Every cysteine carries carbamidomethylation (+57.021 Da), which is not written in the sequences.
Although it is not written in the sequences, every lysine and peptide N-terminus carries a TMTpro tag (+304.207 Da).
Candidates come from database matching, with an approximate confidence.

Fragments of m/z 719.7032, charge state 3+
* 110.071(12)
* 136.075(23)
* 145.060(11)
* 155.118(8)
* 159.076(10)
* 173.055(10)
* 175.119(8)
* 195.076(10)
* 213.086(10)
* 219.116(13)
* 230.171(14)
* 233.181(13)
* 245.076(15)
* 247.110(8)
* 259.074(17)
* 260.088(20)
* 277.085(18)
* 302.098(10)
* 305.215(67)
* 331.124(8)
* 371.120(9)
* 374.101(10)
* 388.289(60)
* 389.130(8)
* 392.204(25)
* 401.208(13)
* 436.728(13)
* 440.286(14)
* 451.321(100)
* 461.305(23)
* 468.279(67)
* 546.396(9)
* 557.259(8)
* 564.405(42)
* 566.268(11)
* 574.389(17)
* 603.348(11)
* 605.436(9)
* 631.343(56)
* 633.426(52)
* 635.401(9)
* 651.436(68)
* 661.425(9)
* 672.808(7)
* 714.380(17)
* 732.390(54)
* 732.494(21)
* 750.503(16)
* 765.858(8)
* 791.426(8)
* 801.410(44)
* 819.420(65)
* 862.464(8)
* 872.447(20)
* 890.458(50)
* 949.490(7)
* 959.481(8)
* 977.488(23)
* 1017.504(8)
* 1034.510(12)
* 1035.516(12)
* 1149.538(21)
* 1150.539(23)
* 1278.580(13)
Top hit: unidentified
Observed mass: 2156.088 Da

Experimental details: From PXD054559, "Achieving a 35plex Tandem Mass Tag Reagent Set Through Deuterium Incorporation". Species: Homo sapiens. Protein digestion was performed with trypsin. Fragmentation = HCD.